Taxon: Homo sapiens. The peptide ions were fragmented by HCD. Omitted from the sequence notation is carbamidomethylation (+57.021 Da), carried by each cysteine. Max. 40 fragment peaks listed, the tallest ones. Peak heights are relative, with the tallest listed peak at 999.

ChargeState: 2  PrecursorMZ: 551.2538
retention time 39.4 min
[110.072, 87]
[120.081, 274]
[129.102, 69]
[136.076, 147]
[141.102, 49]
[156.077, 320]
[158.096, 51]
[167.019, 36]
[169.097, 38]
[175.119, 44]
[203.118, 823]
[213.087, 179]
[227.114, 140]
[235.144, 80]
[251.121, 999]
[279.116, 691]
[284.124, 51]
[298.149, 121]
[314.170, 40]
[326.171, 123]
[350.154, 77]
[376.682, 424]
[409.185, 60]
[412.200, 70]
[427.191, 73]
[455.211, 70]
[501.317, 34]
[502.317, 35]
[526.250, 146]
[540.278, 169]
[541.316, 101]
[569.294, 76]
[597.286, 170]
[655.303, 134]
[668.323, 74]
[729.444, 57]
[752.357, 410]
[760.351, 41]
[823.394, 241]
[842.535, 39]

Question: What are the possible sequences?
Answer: FMAPDIEAAH, probability 0.99

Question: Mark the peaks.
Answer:
| m/z | ion |
|---|---|
| 110.07 | imm H |
| 120.08 | imm F |
| 141.10 | internal AP-CO |
| 156.08 | y1 |
| 169.10 | internal AP |
| 213.09 | internal PD |
| 227.11 | y2 |
| 251.12 | a2 |
| 279.12 | b2 |
| 284.12 | internal APD |
| 298.15 | y3 |
| 314.17 | internal IEA |
| 326.17 | internal PDI |
| 350.15 | b3 |
| 376.68 | y7++ |
| 409.19 | y4-H2O |
| 412.20 | y8++ |
| 427.19 | y4 |
| 455.21 | internal PDIE |
| 526.25 | internal PDIEA |
| 540.28 | y5 |
| 597.29 | internal PDIEAA |
| 655.30 | y6 |
| 752.36 | y7 |
| 823.39 | y8 |

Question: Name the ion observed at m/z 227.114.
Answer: m/z 227.114 is labelled y2, which refers to the last 2 residues (AH), charge 1+.

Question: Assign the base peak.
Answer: m/z 251.121 is assigned as a2, that is, the first 2 residues (FM), charge 1+, minus CO.

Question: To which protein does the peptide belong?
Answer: Histidine ammonia-lyase (HAL, P42357), residues 595 to 604.

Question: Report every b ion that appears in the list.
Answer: b2 and b3.